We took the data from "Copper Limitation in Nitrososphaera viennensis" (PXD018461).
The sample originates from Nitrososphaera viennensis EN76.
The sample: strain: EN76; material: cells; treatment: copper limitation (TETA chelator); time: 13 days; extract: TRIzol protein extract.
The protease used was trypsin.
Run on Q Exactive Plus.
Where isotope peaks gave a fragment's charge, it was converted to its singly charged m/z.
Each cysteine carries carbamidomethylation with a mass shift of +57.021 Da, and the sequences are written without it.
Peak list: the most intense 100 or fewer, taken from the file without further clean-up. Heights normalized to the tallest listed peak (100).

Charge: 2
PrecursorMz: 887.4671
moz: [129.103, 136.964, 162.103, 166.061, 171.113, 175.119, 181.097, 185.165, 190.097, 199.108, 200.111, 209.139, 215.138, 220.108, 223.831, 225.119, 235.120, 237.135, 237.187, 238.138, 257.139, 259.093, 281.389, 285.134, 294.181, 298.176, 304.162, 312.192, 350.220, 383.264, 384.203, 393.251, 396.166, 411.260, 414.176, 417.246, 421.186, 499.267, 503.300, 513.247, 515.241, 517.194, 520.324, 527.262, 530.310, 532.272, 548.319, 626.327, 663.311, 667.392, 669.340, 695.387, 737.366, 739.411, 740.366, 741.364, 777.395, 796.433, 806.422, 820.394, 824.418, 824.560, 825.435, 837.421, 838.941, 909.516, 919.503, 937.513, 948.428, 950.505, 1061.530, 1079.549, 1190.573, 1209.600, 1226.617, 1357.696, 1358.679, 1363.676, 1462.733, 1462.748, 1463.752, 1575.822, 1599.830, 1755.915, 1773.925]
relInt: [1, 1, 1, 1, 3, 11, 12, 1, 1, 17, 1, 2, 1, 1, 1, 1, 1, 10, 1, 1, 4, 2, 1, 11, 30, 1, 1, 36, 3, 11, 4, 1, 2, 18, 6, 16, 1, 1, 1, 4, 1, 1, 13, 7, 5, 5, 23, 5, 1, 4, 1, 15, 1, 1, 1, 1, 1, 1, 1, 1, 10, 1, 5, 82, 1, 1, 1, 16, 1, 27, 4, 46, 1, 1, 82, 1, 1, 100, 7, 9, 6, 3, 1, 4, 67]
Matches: {"PTIVHFEIPAHDIER": "99%"}
PTMs: none
Monoisotopic mass: 1772.9210 Da
Precursor neutral mass: 1772.920 Da
Peptide ends: one end was not made by the enzyme
Annotated peaks: 1363.676 y11, 1226.617 y10, 837.421 y7, 1773.925 prec, 1079.549 y9, 312.192 b3, 294.181 b3-18, 950.505 y8, 548.319 b5, 411.260 b4, 199.108 b2, 937.513 b8, 417.246 y3, 695.387 b6, 520.324 a5, 181.097 b2-18, 383.264 a4, 285.134 int HF, 175.119 y1, 237.135 int VH, 1462.748 y12, 527.262 int HFEI, 1463.752 y12 isotope, 414.176 int HFE, 532.272 y4, 530.310 b5-18, 667.392 a6, 257.139 int HF-28, 384.203 int VHF, 1061.530 y9-18, 513.247 int VHFE, 1575.822 y13, 171.113 a2, 350.220 int IVH, 396.166 int HFE-18, 209.139 int VH-28, 909.516 a8, 820.394 y7-17, 806.422 b7-18, 663.311 int PAHDIE, 919.503 b8-18, 421.186 int PAHD, 838.941 y14(2+), 200.111 b2 isotope, 304.162 y2, 215.138 int TI, 1357.696 b12, 740.366 y6, 1209.600 y10-17, 1599.830 b14, 238.138 int VH isotope, 515.241 y4-17, 393.251 b4-18